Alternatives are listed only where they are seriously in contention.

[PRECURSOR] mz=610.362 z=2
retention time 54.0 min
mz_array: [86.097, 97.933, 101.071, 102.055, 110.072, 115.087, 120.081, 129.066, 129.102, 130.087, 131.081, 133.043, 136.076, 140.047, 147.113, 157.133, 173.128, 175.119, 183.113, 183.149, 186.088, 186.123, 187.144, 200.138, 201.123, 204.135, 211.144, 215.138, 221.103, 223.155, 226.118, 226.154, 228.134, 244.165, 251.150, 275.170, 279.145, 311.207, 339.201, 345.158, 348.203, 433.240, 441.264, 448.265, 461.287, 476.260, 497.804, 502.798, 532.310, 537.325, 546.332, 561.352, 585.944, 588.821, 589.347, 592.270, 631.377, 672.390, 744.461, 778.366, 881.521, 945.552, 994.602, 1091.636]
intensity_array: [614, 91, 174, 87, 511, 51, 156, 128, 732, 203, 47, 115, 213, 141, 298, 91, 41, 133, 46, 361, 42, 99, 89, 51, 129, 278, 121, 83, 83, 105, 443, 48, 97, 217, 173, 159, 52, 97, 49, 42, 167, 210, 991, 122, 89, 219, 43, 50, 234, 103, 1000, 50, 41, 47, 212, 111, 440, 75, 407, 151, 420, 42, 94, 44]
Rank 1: GAPIHIVVGTAGK
Confidence: high, 99%
Modifications: none
Calculated mass: 1218.7085 Da
Bond coverage: 10 of 12
Precursor neutral mass: 1218.709 Da
Residues the ladder does not order: G1-A2, G9-T10
What each peak is: 546.332 y11(2+), 441.264 y9(2+), 129.102 y1-18, 86.097 immonium L/I, 110.072 immonium H, 226.118 b3, 631.377 y7, 881.521 y9, 744.461 y8, 183.149 internal-PI-28, 147.113 y1, 204.135 y2, 532.310 y6, 476.260 b5, 589.347 b6, 433.240 y5, 130.087 y1-17, 101.071 a2, 251.150 internal-IH, 348.203 internal-PIH, 275.170 y3, 129.066 b2, 448.265 a5, 211.144 internal-PI, 223.155 internal-IH-28, 537.325 y11-18(2+), 186.123 y2-18, 311.207 a4, 994.602 y10, 461.287 internal-PIHI, 561.352 a6, 339.201 b4, 497.804 y10(2+), 945.552 b10

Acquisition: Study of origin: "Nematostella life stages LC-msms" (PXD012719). Origin (species): Nematostella vectensis. Digestion: trypsin. Precursors were fragmented using HCD; instrument: Q Exactive.